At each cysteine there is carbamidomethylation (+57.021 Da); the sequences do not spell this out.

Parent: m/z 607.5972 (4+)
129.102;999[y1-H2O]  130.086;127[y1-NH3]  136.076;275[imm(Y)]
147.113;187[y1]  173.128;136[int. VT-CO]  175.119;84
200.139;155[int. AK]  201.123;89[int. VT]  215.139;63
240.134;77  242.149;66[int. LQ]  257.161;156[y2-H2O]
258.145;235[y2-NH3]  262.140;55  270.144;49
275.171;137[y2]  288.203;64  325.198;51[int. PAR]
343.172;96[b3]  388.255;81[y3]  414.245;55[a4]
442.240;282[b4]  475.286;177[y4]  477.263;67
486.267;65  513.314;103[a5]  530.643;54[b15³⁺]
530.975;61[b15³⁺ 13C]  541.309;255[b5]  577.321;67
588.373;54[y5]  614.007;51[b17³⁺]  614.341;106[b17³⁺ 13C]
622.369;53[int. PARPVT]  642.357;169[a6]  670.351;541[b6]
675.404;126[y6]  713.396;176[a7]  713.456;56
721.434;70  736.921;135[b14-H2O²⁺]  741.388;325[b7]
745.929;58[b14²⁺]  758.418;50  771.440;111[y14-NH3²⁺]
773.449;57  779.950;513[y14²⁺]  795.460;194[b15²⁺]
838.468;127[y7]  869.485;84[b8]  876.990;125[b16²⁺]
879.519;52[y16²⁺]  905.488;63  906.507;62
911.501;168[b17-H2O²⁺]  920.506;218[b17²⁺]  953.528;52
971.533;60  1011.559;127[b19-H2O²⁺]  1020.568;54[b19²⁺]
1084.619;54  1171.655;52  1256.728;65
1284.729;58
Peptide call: RGEVVEAKPARPVTVYSISLQK (99%)
Elemental formula: C108H183N31O32
Calculated monoisotopic mass: 2426.3645 Da
Explained intensity: 85%
Bond coverage: 14 of 21
Protein match: Pseudouridylate synthase TRUB1 (TRUB1, Q8WWH5)
Protein positions: 216-237
Observed mass: 2426.360 Da
Order not fixed by the main ion series: R1-E3, P9-T14

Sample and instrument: Species: Homo sapiens. Digestion enzyme: trypsin. Tandem mass spectra were obtained by HCD.